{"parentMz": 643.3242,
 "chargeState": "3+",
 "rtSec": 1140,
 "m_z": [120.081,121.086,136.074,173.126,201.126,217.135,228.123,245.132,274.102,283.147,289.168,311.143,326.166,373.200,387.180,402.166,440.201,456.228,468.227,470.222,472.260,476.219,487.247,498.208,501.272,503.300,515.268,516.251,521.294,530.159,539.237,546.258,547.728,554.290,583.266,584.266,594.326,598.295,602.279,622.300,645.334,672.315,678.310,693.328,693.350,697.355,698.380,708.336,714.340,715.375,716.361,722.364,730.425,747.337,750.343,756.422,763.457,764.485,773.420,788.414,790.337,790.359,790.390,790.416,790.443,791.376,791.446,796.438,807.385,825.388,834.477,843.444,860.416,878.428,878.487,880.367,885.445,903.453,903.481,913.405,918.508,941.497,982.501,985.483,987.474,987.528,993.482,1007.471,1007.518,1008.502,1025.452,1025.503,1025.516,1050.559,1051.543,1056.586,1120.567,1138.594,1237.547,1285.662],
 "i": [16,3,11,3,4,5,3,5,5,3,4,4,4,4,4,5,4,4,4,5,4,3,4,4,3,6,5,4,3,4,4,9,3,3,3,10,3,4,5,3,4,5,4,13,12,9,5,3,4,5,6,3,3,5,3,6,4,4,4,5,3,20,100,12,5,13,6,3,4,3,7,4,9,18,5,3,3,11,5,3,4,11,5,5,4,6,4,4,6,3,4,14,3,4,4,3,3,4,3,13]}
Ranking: {"SGEQLSIYFLPFQENR": 0.99}
Formula: C88H130N22O27
Calculated monoisotopic mass: 1926.9476 Da
Measured neutral mass: 1926.951 Da
Fragment annotation: 289.168 = y2, 546.258 = y4, 693.328 = y5, 790.390 = y6, 903.481 = y7, 1050.559 = y8, 274.102 = b3, 402.166 = b4, 602.279 = b6, 715.375 = b7, 878.428 = b8, 1025.503 = b9, 1138.594 = b10, 387.180 = y6-NH3(2+), 885.445 = y7-H2O, 598.295 = y9-H2O(2+), 584.266 = b6-H2O, 697.355 = b7-H2O, 860.416 = b8-H2O, 1007.471 = b9-H2O, 1120.567 = b10-H2O, 120.081 = immonium F, 136.074 = immonium Y, 121.086 = immonium F iso1

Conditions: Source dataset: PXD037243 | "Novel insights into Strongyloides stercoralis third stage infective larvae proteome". Taxonomy: Strongyloides stercoralis. Recorded for this sample: material: infective third-stage larvae (iL3); time: 3 days agar plate culture; extract: RapiGest SF in TEAB lysate, tryptic digest. The proteins underwent trypsin digestion. Instrument: TripleTOF 5600.